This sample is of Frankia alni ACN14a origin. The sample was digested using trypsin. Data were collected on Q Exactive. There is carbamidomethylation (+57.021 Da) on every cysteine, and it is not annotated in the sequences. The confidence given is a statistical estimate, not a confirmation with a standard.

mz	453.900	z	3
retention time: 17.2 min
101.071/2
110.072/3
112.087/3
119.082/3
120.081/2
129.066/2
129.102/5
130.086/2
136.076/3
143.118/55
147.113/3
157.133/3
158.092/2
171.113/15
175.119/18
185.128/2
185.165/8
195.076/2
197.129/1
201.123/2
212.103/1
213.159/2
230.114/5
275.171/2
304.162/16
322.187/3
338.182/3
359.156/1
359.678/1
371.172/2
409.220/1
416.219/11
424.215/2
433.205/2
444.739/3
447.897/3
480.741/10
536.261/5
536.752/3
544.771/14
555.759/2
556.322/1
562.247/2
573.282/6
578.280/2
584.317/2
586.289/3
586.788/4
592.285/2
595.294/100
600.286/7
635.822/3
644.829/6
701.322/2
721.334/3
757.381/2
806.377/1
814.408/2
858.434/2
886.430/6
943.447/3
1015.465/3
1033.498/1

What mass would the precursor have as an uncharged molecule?
The calculation (m/z − 1.00728) × 3 returns 1358.678 Da.

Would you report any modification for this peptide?
Modifications to report: none.

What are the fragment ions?
y1: 175.12
y2: 304.16
y3: 433.21
y4: 562.25
y5(2+): 359.68
y6(2+): 416.22
y7(2+): 480.74
y8(2+): 544.77
y9(2+): 595.29
y10(2+): 644.83
b2: 171.11
y1-NH3: 158.09
y5-NH3: 701.32
y6-NH3: 814.41
y7-NH3: 943.45
y8-NH3(2+): 536.26
y9-H2O(2+): 586.29
y10-H2O(2+): 635.82
a2: 143.12
p-H2O(3+): 447.90
internal VT: 201.12
internal TQ-H2O: 212.10
internal TQ: 230.11
internal TQE: 359.16
immonium Q: 101.07
immonium R-NH3: 112.09
y9-H2O(2+) 13C: 586.79

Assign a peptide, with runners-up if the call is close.
1. AVTQEIREEER (99%)